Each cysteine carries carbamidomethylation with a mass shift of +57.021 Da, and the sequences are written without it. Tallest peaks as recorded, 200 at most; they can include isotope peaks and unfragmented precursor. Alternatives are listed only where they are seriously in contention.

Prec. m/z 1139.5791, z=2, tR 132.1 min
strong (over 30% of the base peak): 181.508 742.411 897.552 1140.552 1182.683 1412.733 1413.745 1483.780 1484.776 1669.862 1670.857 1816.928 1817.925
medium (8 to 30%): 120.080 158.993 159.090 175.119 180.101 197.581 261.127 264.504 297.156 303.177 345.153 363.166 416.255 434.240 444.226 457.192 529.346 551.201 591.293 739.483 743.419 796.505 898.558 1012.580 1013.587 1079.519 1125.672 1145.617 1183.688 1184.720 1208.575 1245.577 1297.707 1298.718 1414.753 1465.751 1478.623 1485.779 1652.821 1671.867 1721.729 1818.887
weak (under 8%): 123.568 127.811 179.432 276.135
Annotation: [(175.119, "y1 +R"), (303.177, "y2 +Q"), (529.346, "y4 +LL"), (739.483, "y6 +PI"), (796.505, "y7 +G"), (897.552, "y8 +T"), (1012.580, "y9 +D"), (1125.672, "y10 +L"), (1182.683, "y11 +G"), (1297.707, "y12 +D"), (1412.733, "y13 +D"), (1483.780, "y14 +A"), (1669.862, "y15 +W"), (1816.928, "y16 +F"), (276.135, "b3 +AGF"), (363.166, "b4 +S"), (1465.751, "y14-18"), (1652.821, "y15-17"), (345.153, "b4-18"), (444.226, "b5-18"), (591.293, "b6-18"), (120.080, "Imm-F"), (159.090, "Imm-W"), (898.558, "y8 iso1"), (1013.587, "y9 iso1"), (1183.688, "y11 iso1"), (1298.718, "y12 iso1"), (1413.745, "y13 iso1"), (1414.753, "y13 iso2"), (1484.776, "y14 iso1"), (1485.779, "y14 iso2"), (1670.857, "y15 iso1"), (1671.867, "y15 iso2"), (1817.925, "y16 iso1")]
Peptide matches: {"AGFSVFWADDGLDTGPILLQR": "99%"}
Modifications: none
Chemical formula: C105H156N26O31
Theoretical neutral mass: 2277.1430 Da
Explained intensity: 70%
Backbone bonds with an ion: 16 of 20
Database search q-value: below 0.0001
Source protein: Mitochondrial 10-formyltetrahydrofolate dehydrogenase (ALDH1L2, Q3SY69)
Residues: 152-172
Protein's organism: Homo sapiens
Neutral mass: 2277.144 Da

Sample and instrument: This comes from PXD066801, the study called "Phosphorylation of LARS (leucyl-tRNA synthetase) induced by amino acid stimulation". The sample originates from Homo sapiens. Sample conditions: strain: HEK293T; material: cells; genotype: overexpression of FLAG-tagged LARS; extract: anti-FLAG affinity purification, in-gel digest of LARS band. Enzymatic digestion was performed using trypsin. The instrument used was Orbitrap Eclipse.